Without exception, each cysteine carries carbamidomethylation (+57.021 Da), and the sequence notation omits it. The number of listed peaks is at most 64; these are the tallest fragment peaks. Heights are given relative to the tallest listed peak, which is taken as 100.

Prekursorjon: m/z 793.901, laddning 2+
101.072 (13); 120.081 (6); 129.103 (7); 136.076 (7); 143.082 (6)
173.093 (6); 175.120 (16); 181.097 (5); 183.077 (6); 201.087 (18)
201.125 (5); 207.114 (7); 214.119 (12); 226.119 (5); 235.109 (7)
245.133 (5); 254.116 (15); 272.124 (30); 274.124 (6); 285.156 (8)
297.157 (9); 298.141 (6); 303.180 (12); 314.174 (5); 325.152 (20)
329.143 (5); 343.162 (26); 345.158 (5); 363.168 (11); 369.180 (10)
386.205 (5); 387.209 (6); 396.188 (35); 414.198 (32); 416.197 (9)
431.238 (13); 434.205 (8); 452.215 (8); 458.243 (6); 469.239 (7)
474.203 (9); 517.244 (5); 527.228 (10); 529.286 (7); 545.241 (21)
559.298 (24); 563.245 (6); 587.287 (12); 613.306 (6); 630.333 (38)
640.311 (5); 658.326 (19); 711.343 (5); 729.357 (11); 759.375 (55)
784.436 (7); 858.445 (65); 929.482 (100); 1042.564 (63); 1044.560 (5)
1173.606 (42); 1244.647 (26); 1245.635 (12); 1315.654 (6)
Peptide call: EAAAAMLAVEAQQQR [near certain, 99%]
PTMs: none
Formula: C65H111N21O23S
Calculated monoisotopic mass: 1585.7882 Da
Order taken from the database: E1-A2
Ion assignments: 175.120 y1 +R, 303.180 y2 +Q, 431.238 y3 +Q, 559.298 y4 +Q, 630.333 y5 +A, 759.375 y6 +E, 858.445 y7 +V, 929.482 y8 +A, 1042.564 y9 +L, 1173.606 y10 +M, 1244.647 y11 +A, 201.087 b2 +EA, 272.124 b3 +A, 343.162 b4 +A, 414.198 b5 +A, 545.241 b6 +M, 658.326 b7 +L, 729.357 b8 +A, 613.306 y5-NH3, 183.077 b2-H2O, 254.116 b3-H2O, 325.152 b4-H2O, 396.188 b5-H2O, 527.228 b6-H2O, 640.311 b7-H2O, 711.343 b8-H2O, 173.093 a2, 386.205 a5, 517.244 a6, 143.082 int. AA, 214.119 int. AAA, 245.133 int. ML, 274.124 int. AAM, 285.156 int. AAAA, 345.158 int. AAAM, 387.209 int. AAML, 101.072 imm Q

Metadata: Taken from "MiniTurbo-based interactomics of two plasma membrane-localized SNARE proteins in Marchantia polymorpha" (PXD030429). Sample: Marchantia polymorpha. The proteins had been digested by trypsin. Instrument = Q Exactive; fragmentation = HCD.